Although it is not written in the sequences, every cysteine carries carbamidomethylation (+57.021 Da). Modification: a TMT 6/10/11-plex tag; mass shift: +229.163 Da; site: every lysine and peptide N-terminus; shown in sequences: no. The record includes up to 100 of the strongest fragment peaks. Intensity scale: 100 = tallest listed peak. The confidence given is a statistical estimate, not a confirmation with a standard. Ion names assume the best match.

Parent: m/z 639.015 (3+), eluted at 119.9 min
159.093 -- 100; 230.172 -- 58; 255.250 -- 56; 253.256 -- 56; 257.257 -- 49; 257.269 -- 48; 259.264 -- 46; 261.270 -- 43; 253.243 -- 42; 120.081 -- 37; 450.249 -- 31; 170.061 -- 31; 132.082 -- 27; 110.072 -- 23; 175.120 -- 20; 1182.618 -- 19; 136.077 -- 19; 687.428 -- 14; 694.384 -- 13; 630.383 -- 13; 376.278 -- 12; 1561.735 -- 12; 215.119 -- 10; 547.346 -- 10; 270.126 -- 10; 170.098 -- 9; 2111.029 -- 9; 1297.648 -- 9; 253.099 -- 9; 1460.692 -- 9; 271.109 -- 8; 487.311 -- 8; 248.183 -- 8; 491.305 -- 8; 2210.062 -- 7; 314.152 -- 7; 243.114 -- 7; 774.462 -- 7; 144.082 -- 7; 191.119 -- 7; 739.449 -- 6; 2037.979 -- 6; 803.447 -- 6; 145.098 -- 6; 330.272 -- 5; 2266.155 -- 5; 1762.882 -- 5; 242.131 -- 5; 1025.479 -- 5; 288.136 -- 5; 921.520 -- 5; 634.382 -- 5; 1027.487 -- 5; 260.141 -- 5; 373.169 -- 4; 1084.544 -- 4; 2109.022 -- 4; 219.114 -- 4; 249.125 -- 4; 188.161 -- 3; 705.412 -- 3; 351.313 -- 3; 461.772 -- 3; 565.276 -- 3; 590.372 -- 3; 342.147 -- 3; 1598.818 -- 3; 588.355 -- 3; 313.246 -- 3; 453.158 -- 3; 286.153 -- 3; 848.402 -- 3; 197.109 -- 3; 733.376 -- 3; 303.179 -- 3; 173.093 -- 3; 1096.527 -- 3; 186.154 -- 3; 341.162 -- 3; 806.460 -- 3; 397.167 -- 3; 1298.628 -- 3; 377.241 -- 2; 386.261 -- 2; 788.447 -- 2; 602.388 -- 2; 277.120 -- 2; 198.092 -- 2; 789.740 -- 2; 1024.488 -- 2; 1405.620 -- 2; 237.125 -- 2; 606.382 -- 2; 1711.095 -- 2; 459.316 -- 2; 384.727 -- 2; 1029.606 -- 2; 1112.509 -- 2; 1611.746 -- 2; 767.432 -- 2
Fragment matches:
- 376.278: y1
- 491.305: y2
- 590.372: y3
- 687.428: y4
- 774.462: y5
- 377.241: b1
- 547.346: b3
- 694.384: b4
- 630.383: b4-CH4SO
- 110.072: Imm-H
- 120.081: Imm-F
- 136.077: Imm-Y
- 230.172: tag ion
Call: FIGM[+15.9949]HYFSPVDK
Confidence: good
Cleavages seen: 8 of 11; Precursor neutral mass: 1914.023 Da

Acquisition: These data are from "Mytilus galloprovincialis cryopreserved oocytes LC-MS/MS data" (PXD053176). The sample originates from Mytilus galloprovincialis. Sample conditions: material: oocytes; multiplexed conditions: seawater control, DMSO 1.5 M, ethylene glycol 1.5 M, each cryoprotectant with flash freezing or monitored slow freezing; fraction: 8. Digestion was done with trypsin. Instrument: LTQ Orbitrap Elite.